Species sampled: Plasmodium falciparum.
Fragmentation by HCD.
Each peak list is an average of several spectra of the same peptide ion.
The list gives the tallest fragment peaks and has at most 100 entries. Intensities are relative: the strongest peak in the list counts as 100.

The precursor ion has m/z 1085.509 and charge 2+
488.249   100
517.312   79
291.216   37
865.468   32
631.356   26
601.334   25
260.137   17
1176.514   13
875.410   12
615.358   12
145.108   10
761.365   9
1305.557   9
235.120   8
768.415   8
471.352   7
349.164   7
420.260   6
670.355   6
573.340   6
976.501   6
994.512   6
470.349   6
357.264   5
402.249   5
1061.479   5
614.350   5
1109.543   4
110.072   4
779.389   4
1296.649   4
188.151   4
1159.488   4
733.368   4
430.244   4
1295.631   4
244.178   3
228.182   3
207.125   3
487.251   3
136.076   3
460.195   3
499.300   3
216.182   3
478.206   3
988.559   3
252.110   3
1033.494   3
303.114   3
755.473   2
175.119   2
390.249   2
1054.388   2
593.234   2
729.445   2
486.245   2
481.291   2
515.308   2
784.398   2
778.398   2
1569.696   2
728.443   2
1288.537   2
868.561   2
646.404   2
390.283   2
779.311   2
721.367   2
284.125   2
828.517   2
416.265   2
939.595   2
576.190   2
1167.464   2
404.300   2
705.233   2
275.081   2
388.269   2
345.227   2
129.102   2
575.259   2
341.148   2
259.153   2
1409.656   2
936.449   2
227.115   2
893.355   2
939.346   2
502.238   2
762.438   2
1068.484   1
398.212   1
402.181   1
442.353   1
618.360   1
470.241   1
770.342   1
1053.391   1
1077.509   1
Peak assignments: 110.072 (imm. H), 145.108 (intact tag), 207.125 (PH-CO internal), 235.120 (PH internal), 252.110 (HN internal), 260.137 (b1+), 275.081 (C(+57.02)N internal), 291.216 (y1+), 341.148 (NPE internal), 345.227 (a2+), 349.164 (PHN internal), 402.249 (y2-H2O+), 420.260 (y2+), 470.241 (b3-H2O+), 478.206 (EPHN internal), 488.249 (b3+), 499.300 (y3-H2O+), 502.238 (LDIC(+57.02) internal), 517.312 (y3+), 573.340 (a4+), 575.259 (PHNPE internal), 576.190 (C(+57.02)NWD internal), 601.334 (b4+), 631.356 (y4+), 733.368 (a5+), 761.365 (b5+), 768.415 (y5+), 770.342 (b11++), 865.468 (y6+), 875.410 (b6+), 976.501 (y7-H2O+), 994.512 (y7+), 1033.494 (a7+), 1061.479 (b7+), 1109.543 (y8+), 1159.488 (b8-NH3+), 1176.514 (b8+), 1288.537 (b9-NH3+), 1305.557 (b9+), 1409.656 (y10+), 1569.696 (y11+)
Sequence: (+144.10)-DLDIC(+57.02)NWDEPHNPEK(+144.10) - 99%
Formula: C88[13C]6H140N24[15N]2O31S; Monoisotopic mass: 2169.0041 Da; Share of listed intensity explained: 75%; Cleavages seen: 13 of 14